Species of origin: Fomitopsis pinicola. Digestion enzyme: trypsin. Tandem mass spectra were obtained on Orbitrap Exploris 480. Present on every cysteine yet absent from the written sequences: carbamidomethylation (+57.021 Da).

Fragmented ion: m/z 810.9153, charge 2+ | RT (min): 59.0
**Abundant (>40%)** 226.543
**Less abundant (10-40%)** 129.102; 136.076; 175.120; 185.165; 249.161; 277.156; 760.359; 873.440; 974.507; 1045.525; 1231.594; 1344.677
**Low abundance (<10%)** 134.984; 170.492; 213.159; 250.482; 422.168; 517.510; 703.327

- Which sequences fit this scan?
  YIIGEATIGEAAEQR
Assignment confidence: 99%

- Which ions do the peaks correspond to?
  136.08,immonium Y
175.12,y1
249.16,a2
277.16,b2
703.33,y6
760.36,y7
873.44,y8
974.51,y9
1045.53,y10
1231.59,y12
1344.68,y13

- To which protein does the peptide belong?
  CBS domain-containing protein (FOMPIDRAFT_1113854, S8G1U0, Fomitopsis schrenkii), residues 352 to 366.

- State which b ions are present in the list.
  b2.

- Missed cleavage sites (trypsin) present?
  Missed cleavages: none.

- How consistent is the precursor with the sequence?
  Theoretical m/z = 810.9150, thus error = +0.3 ppm.